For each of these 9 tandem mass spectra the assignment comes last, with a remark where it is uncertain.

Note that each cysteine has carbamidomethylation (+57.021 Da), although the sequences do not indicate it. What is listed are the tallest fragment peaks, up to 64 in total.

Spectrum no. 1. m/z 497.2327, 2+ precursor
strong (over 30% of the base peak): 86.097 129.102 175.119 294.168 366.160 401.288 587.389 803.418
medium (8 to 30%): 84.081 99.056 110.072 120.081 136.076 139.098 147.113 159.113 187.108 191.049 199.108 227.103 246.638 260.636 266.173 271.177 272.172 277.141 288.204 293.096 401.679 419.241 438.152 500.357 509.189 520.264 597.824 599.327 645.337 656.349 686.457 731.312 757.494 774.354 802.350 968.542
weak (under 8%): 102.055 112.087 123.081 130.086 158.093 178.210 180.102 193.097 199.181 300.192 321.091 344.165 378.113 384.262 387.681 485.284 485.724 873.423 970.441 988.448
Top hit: [Acetyl]-M[Oxidation]FGNNVPR via the M+1 peak, probability 90%
PTMs: acetylation on the N-terminus and oxidation on M1
Explained intensity: 15%
Precursor neutral mass: 992.451 Da (M+1 peak)
Peak labels:
imm. R-NH3 112.087
imm. F 120.081
y1-NH3 158.093
y1 175.119
y2 272.172
y4 485.284
y5 599.327
y6 656.349
y7 803.418

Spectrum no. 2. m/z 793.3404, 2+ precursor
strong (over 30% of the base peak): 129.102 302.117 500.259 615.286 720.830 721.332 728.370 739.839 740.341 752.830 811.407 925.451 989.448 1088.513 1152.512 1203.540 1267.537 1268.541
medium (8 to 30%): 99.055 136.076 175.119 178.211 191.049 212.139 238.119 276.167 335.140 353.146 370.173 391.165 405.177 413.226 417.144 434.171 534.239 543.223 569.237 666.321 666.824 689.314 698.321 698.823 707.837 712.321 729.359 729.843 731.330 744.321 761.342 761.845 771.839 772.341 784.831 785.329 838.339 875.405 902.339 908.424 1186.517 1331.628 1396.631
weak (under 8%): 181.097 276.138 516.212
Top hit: [Acetyl]-M[Oxidation]KDYNM[Oxidation]IDSHTR via the M+1 peak, probability 90%
PTMs: acetylation on the N-terminus, oxidation on M1 and oxidation on M6
Explained intensity: 53%
Precursor neutral mass: 1584.666 Da (M+1 peak)
Peak labels:
imm. Y 136.076
y1 175.119
y2 276.167
a3 405.177
y3 413.226
y4 500.259
b8++ 543.223
y5 615.286
y11-CH4SO++ 666.321
y11-CH4SO++ M+1 666.824
y11-H2O++ 689.314
y11++ 698.321
y11++ M+1 698.823
y6 728.370
y7-CH4SO 811.407
y7 875.405
y8-CH4SO 925.451
y8 989.448
y9-CH4SO 1088.513
y9 1152.512
y10-CH4SO 1203.540
y10 1267.537
y10 M+1 1268.541
y11-CH4SO 1331.628

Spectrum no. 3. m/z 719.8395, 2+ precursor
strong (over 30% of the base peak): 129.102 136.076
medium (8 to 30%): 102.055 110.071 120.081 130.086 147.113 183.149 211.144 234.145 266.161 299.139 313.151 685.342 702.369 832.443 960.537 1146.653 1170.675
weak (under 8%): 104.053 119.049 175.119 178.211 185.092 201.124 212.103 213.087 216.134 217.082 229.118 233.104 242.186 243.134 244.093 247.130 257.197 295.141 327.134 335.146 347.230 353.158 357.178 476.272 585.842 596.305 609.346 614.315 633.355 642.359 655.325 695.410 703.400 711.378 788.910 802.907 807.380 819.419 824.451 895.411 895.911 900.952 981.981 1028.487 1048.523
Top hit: KLN[Deamidated]LYS[Phospho]YEISK, probability 40% / KLN[Deamidated]LYSY[Phospho]EISK, probability 35% / KLN[Deamidated]LY[Phospho]SYEISK, probability 10%
Too few site-determining ions to place the modification firmly.
Precursor neutral mass: 1437.664 Da
Peak labels for the first candidate:
imm. E 102.055
y1-H2O 129.102
y1-NH3 130.086
imm. Y 136.076
y1 147.113
y2-H2O 216.134
y2 234.145
b2 242.186
y3 347.230
y4 476.272
b5 633.355

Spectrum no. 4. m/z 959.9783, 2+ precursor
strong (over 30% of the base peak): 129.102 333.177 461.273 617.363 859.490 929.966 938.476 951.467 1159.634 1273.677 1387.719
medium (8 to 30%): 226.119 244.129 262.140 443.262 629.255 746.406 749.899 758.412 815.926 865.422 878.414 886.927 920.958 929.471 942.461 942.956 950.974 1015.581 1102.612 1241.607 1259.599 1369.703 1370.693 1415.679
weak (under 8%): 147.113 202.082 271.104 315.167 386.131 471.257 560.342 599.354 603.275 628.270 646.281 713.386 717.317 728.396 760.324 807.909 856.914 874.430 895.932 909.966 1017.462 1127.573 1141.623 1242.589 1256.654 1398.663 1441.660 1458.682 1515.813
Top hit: [Acetyl]-GTSDKNNGSGVLEGVKADK via the M+1 peak, probability 99%
PTMs: acetylation on the N-terminus
Explained intensity: 64%
Precursor neutral mass: 1917.942 Da (M+1 peak)
Peak labels:
y1-H2O 129.102
y1 147.113
int(GSG) 202.082
y2-H2O 244.129
y2 262.140
y3-H2O 315.167
y3 333.177
y4-H2O 443.262
y4 461.273
y5 560.342
y6-H2O 599.354
y6 617.363
y7-H2O 728.396
y7 746.406
y15-NH3++ 749.899
y15++ 758.412
y16++ 815.926
y8 859.490
y18++ 909.966
precursor-NH3++ 950.974
precursor-NH3++ M+1 951.467
y10 1015.581
y11 1102.612
y12-H2O 1141.623
y12 1159.634
y13-NH3 1256.654
y13 1273.677
y14-H2O 1369.703
y14-NH3 1370.693
y14 1387.719
y15 1515.813

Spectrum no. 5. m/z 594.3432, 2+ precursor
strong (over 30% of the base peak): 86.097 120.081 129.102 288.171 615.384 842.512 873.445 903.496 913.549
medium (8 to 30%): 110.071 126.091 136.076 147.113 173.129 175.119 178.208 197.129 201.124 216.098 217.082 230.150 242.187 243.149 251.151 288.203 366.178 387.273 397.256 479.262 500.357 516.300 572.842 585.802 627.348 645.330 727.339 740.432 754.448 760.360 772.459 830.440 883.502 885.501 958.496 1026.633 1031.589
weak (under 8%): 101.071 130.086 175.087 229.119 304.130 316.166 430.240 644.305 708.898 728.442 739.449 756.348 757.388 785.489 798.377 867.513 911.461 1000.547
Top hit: [Acetyl]-IKYLTEHLK via the M+1 peak, probability 90%
PTMs: acetylation on the N-terminus
Explained intensity: 36%
Precursor neutral mass: 1186.672 Da (M+1 peak)
Peak labels:
imm. L/I 86.097
imm. H 110.071
y1-H2O 129.102
y1-NH3 130.086
imm. Y 136.076
y1 147.113
y2-H2O 242.187
y3 397.256
y8++ 516.300
y5 627.348
y6 740.432
y7 903.496
y8 1031.589

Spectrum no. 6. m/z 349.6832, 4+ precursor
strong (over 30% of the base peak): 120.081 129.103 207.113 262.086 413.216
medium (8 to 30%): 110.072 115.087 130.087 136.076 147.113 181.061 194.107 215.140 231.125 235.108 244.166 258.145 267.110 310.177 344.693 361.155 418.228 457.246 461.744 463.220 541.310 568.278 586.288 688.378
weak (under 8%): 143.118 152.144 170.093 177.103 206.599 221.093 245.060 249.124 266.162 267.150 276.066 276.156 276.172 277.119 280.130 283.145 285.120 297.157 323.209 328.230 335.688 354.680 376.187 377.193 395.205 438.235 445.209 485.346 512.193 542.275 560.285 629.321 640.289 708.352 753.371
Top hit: NM[Oxidation]VISFFKHEK, probability 99%
PTMs: oxidation on M2
Precursor mass error: +1.5 ppm
Explained intensity: 62%
Precursor neutral mass: 1394.704 Da
Peak labels:
imm. H 110.072
imm. F 120.081
y1-H2O 129.103
y1-NH3 130.087
y1 147.113
y3++ 207.113
int(SF) 235.108
b2-NH3 245.060
y2-H2O 258.145
b2 262.086
int(KH) 266.162
int(HE) 267.110
y2 276.156
int(FK) 276.172
b3-CH4SO 297.157
y5-H2O++ 335.688
y5++ 344.693
b3 361.155
y3-H2O 395.205
y3 413.216
y6++ 418.228
y7++ 461.744
y4 541.310
int(FKHE) 542.275
y5 688.378

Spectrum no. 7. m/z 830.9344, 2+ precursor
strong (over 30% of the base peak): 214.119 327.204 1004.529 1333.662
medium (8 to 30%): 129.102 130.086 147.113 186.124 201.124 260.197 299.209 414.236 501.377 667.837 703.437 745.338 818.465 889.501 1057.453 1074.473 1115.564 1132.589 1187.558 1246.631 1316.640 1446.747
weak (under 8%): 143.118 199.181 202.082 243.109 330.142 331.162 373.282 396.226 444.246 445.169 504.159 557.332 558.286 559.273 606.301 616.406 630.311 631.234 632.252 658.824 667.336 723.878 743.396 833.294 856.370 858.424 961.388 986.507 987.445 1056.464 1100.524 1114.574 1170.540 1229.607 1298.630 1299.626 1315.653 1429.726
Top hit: [Acetyl]-GIISNQDADSDKIIK via the M+2 peak, probability 99%
PTMs: acetylation on the N-terminus
Explained intensity: 56%
Precursor neutral mass: 1659.854 Da (M+2 peak)
Peak labels:
y1-H2O 129.102
y1-NH3 130.086
y1 147.113
int(IS) 201.124
int(SN) 202.082
int(NQ) 243.109
y2 260.197
int(SNQ) 330.142
int(SDK) 331.162
y3 373.282
int(SDKI) 444.246
int(SNQD) 445.169
y4 501.377
y10-NH3++ 558.286
y5 616.406
y12-NH3++ 658.824
y12++ 667.336
y12++ M+1 667.837
y6 703.437
y13++ 723.878
y7 818.465
y8 889.501
y9 1004.529
y10-H2O 1114.574
y10-NH3 1115.564
y10 1132.589
y11-NH3 1229.607
y11 1246.631
y12-H2O 1315.653
y12-NH3 1316.640
y12 1333.662
y13-NH3 1429.726
y13 1446.747

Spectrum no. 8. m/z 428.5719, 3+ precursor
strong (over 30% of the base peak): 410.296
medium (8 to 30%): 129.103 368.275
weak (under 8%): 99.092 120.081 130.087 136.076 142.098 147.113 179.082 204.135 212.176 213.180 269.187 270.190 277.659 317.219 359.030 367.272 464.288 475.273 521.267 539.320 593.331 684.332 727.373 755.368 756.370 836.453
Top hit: not identified
Precursor neutral mass: 1282.694 Da

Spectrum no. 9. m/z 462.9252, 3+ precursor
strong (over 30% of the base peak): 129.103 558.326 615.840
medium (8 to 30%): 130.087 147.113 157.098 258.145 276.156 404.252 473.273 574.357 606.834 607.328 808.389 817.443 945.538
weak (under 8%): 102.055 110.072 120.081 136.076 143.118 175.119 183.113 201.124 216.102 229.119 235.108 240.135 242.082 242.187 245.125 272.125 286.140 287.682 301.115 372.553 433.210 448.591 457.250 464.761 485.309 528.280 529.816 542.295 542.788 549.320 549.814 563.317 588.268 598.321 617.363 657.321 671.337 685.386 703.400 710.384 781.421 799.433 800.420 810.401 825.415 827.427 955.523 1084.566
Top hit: [Acetyl]-LDGLKNEGLKEK via the M+1 peak, probability 90%
PTMs: acetylation on the N-terminus
Explained intensity: 68%
Precursor neutral mass: 1385.754 Da (M+1 peak)
Peak labels:
imm. E 102.055
y1-H2O 129.103
y1-NH3 130.087
y1 147.113
int(LK) 242.187
y2-H2O 258.145
y2 276.156
int(DGL) 286.140
y5++ 287.682
int(NEG) 301.115
y10+++ 372.553
y3 404.252
y8-NH3++ 464.761
y8++ 473.273
y9++ 529.816
y10-H2O++ 549.320
y10-NH3++ 549.814
y10++ 558.326
y5 574.357
y11-H2O++ 606.834
y11-NH3++ 607.328
y11++ 615.840
y6-H2O 685.386
y6 703.400
y7-H2O 799.433
y7-NH3 800.420
y7 817.443
y8 945.538

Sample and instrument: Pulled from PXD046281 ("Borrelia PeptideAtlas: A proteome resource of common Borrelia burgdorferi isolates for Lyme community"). Sample organism: Borreliella burgdorferi.